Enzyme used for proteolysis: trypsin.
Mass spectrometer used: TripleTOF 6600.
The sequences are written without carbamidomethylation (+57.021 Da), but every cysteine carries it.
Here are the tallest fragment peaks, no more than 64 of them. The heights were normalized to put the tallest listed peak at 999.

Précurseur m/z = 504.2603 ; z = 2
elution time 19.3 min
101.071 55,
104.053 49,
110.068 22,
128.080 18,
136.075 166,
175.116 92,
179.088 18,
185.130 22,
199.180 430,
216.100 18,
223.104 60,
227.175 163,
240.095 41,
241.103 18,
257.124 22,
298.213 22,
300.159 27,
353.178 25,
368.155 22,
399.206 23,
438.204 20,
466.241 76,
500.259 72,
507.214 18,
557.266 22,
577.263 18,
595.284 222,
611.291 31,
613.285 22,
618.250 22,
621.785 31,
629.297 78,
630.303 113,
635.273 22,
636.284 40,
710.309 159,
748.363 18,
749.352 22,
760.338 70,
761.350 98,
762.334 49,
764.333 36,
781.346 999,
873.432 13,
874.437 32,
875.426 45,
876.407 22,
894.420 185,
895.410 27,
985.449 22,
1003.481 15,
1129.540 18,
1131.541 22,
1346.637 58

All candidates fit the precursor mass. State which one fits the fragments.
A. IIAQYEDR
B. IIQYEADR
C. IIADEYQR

Chosen: C (IIADEYQR). Matching b and y ions: 6 for A, 4 for B and 8 for C.

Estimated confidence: firm
Interpreted peaks: imm. Q 101.071, imm. Y 136.075, y1 175.116, int(IA) 185.130, a2 199.180, b2 227.175, b3 298.213, y3 466.241, y4-H2O 577.263, y4 595.284, y5 710.309, y6 781.346, y7-H2O 876.407, y7 894.420